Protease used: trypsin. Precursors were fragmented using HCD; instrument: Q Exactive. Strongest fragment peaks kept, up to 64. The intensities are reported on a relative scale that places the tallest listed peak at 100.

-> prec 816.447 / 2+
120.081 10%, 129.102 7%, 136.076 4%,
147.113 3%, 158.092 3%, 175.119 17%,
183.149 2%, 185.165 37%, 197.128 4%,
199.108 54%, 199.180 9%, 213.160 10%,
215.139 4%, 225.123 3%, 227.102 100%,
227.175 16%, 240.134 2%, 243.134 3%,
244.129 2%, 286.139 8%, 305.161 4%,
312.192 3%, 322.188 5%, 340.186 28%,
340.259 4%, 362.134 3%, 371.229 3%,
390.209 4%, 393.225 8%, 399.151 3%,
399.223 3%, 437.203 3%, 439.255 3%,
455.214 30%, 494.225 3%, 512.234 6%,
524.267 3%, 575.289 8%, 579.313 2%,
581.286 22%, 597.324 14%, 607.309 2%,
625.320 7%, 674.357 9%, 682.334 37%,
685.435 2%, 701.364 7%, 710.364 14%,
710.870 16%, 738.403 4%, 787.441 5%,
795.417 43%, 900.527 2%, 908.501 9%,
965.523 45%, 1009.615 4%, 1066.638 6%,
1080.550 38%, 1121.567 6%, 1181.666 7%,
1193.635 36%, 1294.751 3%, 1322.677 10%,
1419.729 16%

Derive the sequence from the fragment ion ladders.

Precursor m/z 816.447, charge 2+, neutral mass 1630.879 Da.

y fragments, read from the C-terminus, starting with one water and one proton (19.018):
y1 175.119: +156.101 = R
y2 322.188: +147.069 = F
y3 393.225: +71.037 = A
y4 524.267: +131.042 = M
y5 581.286: +57.019 = G
y6 682.334: +101.048 = T
y7 795.417: +113.083 = L/I
y8 908.501: +113.084 = L/I
y9 965.523: +57.022 = G
y10 1080.550: +115.027 = a gap consistent with D
y11 1193.635: +113.085 = L/I
y12 1322.677: +129.042 = E
y13 1419.729: +97.052 = P
Intact peptide (MH+) less the final y ion: 212.16 = a gap that may be L/I + V (this step gives no order)

b-ion series, N-terminus onward, starting at 1.007 (a proton):
b2 213.160: +212.153 = a gap that may be L/I + V (this step gives no order)
b4 439.255: +226.095 = a gap that may be E + P (this step gives no order)

Putting the steps together: <gap 212.153>PEL<gap 115.027>GLLTGMAFR. This is not a full sequence. Mass does not tell L from I, so L stands for either.

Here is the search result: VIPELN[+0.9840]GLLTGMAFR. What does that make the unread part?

The gap of 212.153 is VI, calculated 212.152.
The gap of 115.027 is N[+0.9840], calculated 115.027.
Calculated mass 1630.875 Da; observed 1630.879 Da.

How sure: almost certain
What each peak is: 175.12 = y1, 322.19 = y2, 393.23 = y3, 524.27 = y4, 581.29 = y5, 682.33 = y6, 795.42 = y7, 908.50 = y8, 965.52 = y9, 1080.55 = y10, 1193.64 = y11, 597.32 = y11++, 1322.68 = y12, 1419.73 = y13, 710.36 = y13++, 213.16 = b2, 439.26 = b4, 158.09 = y1-NH3, 305.16 = y2-NH3, 701.36 = y13-H2O++, 185.17 = a2, 197.13 = int LT-H2O, 199.11 = int PE-CO, 199.18 = int LL-CO, 215.14 = int LT, 225.12 = int EL-H2O, 227.10 = int PE, 227.18 = int LL, 243.13 = int EL, 286.14 = int LN[+0.9840]G, 340.19 = int IPE, 399.22 = int LN[+0.9840]GL, 455.21 = int PELN[+0.9840], 512.23 = int PELN[+0.9840]G, 625.32 = int PELN[+0.9840]GL, 120.08 = imm(F), 710.87 = y13++ iso1